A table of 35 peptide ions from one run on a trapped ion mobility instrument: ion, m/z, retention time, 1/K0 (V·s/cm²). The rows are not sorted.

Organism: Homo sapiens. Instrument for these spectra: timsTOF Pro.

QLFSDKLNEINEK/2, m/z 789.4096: 48.3 min, 1/K0 1.045
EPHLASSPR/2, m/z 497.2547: 17.0 min, 1/K0 0.857
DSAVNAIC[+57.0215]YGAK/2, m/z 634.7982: 39.8 min, 1/K0 0.922
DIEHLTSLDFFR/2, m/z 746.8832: 81.8 min, 1/K0 1.010
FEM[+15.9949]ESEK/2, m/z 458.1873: 6.9 min, 1/K0 0.819
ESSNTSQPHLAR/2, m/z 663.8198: 15.7 min, 1/K0 0.935
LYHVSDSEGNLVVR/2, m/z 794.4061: 43.9 min, 1/K0 1.035
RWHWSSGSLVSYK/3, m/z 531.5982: 44.6 min, 1/K0 0.811
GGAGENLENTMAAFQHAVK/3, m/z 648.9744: 65.7 min, 1/K0 0.922
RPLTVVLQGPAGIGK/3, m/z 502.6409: 52.8 min, 1/K0 0.833
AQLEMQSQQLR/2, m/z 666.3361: 36.2 min, 1/K0 0.955
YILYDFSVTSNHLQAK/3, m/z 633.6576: 65.0 min, 1/K0 0.916
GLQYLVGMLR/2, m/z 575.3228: 77.3 min, 1/K0 0.935
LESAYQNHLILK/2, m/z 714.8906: 42.5 min, 1/K0 1.015
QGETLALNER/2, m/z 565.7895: 32.9 min, 1/K0 0.892
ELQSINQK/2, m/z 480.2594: 18.7 min, 1/K0 0.822
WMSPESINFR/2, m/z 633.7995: 62.4 min, 1/K0 0.927
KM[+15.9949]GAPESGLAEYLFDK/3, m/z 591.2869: 63.2 min, 1/K0 0.812
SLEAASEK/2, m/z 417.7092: 6.2 min, 1/K0 0.768
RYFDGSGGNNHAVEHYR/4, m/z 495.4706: 23.2 min, 1/K0 0.807
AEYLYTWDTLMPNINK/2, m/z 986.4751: 89.1 min, 1/K0 1.176
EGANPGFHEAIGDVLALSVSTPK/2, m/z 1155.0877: 80.7 min, 1/K0 1.282
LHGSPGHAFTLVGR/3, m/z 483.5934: 33.6 min, 1/K0 0.832
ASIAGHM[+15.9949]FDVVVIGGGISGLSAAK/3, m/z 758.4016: 76.5 min, 1/K0 1.058
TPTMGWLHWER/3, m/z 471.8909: 62.0 min, 1/K0 0.784
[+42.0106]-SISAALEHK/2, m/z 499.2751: 32.8 min, 1/K0 0.835
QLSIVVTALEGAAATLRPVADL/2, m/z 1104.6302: 110.2 min, 1/K0 1.257
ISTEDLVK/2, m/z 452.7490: 38.6 min, 1/K0 0.805
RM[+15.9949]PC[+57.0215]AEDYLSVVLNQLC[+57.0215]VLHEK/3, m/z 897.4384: 95.2 min, 1/K0 1.083
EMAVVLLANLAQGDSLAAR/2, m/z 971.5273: 95.2 min, 1/K0 1.182
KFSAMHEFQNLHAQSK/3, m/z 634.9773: 33.7 min, 1/K0 0.878
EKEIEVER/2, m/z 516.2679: 16.8 min, 1/K0 0.853
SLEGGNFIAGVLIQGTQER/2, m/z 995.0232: 83.8 min, 1/K0 1.135
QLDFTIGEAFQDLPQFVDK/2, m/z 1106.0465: 103.1 min, 1/K0 1.239
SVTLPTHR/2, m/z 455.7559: 22.2 min, 1/K0 0.814